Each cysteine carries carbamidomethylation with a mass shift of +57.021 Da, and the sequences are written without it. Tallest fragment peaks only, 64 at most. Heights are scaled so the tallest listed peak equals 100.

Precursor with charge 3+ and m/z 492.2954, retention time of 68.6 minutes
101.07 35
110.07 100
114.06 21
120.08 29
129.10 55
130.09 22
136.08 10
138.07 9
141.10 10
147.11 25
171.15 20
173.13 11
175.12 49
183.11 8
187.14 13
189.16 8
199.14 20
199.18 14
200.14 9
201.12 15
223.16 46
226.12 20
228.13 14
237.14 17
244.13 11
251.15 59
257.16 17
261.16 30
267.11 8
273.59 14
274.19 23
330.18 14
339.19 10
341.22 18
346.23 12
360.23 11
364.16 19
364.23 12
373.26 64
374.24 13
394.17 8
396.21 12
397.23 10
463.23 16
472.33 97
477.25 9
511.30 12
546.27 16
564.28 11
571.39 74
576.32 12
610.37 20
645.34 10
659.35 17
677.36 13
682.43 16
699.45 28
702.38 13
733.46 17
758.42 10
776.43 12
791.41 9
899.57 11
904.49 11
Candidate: LPEHVTVQVVVVR
Match confidence: 99%
Modified residues: none | Molecular formula: C67H115N19O18 | Theoretical neutral mass: 1473.8667 Da | Share of listed intensity explained: 57% | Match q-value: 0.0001 | Source protein: Beta-parvin (PARVB, Q9HBI1) | Order not fixed by the main ion series: L1-H4
What each peak is:
m/z 101.07: imm Q
m/z 110.07: imm H
m/z 171.15: internal-VV-CO
m/z 173.13: internal-VT-CO
m/z 175.12: y1
m/z 183.11: internal-VT-H2O
m/z 199.14: internal-VV
m/z 200.14: internal-VQ-CO
m/z 201.12: internal-VT
m/z 228.13: internal-VQ
m/z 237.14: internal-HV
m/z 257.16: y2-NH3
m/z 267.11: internal-EH
m/z 274.19: y2
m/z 330.18: b6-H2O++
m/z 339.19: b6++
m/z 364.16: internal-PEH
m/z 373.26: y3
m/z 463.23: internal-PEHV
m/z 472.33: y4
m/z 477.25: b4
m/z 564.28: internal-PEHVT
m/z 571.39: y5
m/z 576.32: b5
m/z 659.35: b6-H2O
m/z 677.36: b6
m/z 682.43: y6-NH3
m/z 699.45: y6
m/z 758.42: b7-H2O
m/z 776.43: b7
m/z 899.57: y8
m/z 904.49: b8

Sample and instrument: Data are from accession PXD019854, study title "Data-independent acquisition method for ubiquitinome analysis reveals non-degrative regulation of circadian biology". The biological source of the sample is Homo sapiens. Conditions of this sample: strain: U2OS; material: cells; treatment: MG132 (proteasome inhibitor); dose: 10 µM; time: 4 h; medium: DMEM with 10% fetal bovine serum; extract: diGly (K-ε-GG) antibody enrichment; fraction: pool P1. The proteins were cleaved with trypsin. Mass spectrometer Q Exactive, fragmentation HCD.